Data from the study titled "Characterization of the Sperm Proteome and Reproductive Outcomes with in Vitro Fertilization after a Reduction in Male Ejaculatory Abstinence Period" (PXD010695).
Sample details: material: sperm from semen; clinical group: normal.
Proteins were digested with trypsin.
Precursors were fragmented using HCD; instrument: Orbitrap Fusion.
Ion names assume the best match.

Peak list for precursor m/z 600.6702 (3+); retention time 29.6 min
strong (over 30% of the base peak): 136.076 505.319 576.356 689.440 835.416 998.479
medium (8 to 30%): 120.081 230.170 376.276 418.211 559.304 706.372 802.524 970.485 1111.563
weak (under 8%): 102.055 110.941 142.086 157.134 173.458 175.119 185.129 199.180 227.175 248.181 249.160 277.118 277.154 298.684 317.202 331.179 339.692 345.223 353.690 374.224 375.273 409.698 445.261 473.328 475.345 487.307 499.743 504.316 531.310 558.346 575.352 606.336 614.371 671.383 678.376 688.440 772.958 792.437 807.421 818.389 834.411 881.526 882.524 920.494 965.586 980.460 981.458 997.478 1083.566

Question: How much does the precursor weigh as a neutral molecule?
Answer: The m/z less the proton mass (1.00728), all multiplied by 3, is 1798.989 Da.

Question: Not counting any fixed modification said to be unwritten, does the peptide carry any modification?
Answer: Yes. Reportable: a TMT 6/10/11-plex tag on the N-terminus and a TMT 6/10/11-plex tag on K12.

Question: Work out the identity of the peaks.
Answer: 376.276 (y1 +K(tmt)), 505.319 (y2 +E), 576.356 (y3 +A), 689.440 (y4 +I), 345.223 (y4++), 802.524 (y5 +I), 965.586 (y6 +Y), 678.376 (y9++ +NFE), 317.202 (b1 +(tmt)-S), 374.224 (b2 +G), 445.261 (b3 +A), 559.304 (b4 +N), 706.372 (b5 +F), 835.416 (b6 +E), 998.479 (b7 +Y), 1111.563 (b8 +I), 487.307 (y2-H2O), 558.346 (y3-H2O), 818.389 (b6-NH3), 980.460 (b7-H2O), 981.458 (b7-NH3), 531.310 (a4), 807.421 (a6), 970.485 (a7), 1083.566 (a8), 157.134 (int(IA-CO)), 185.129 (int(IA)), 199.180 (int(II-CO)), 227.175 (int(II)), 249.160 (int(YI-CO)), 277.118 (int(FE)), 277.154 (int(YI)), 102.055 (immonium E), 120.081 (immonium F), 136.076 (immonium Y), 230.170 (tag ion)

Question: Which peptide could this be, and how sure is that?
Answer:
1. (tmt)-SGANFEYIIAEK(tmt) [0.99]

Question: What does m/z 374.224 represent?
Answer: Ion: b2. m/z: 374.224. Corresponds to the first 2 residues (SG), charge 1+.